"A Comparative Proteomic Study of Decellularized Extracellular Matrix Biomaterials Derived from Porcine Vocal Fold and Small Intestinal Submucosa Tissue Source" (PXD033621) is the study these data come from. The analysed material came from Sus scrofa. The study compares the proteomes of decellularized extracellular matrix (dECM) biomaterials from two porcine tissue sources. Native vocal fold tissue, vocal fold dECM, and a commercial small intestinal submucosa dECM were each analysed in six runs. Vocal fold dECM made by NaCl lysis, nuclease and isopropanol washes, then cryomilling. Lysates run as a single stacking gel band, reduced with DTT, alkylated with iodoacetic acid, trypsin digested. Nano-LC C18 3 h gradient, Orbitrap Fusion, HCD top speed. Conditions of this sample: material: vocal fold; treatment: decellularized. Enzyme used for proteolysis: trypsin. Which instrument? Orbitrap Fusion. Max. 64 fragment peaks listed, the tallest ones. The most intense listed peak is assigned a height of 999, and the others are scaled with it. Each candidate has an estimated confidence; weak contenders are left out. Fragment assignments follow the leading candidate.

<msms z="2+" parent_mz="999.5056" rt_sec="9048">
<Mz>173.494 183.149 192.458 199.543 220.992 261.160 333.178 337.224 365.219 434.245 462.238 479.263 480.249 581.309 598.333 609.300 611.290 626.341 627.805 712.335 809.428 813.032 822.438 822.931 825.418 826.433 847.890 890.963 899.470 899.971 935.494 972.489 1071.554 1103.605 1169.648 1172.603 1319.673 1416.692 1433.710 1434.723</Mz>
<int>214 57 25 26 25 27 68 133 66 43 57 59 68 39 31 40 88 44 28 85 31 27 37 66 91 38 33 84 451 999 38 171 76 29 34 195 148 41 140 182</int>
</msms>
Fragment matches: 333.178 -> y3, 480.249 -> y4, 611.290 -> y5, 712.335 -> y6, 825.418 -> y7, 972.489 -> y8, 1071.554 -> y9, 1172.603 -> y10, 1319.673 -> y11, 1433.710 -> y12, 822.438 -> y14²⁺, 899.470 -> y16²⁺, 462.238 -> y4-H2O, 1416.692 -> y12-NH3, 890.963 -> y16-NH3²⁺, 261.160 -> internal FL, 365.219 -> internal PGPI, 479.263 -> internal PGPIN, 1434.723 -> y12 isotope
Leading candidate: EAPGPINFTVFLTMFGEK - 99%
Modified residues: none; Calculated mass: 1996.9968 Da; Explained intensity: 52%; Bond coverage: 12 of 17; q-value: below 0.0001; Measured neutral mass: 1996.997 Da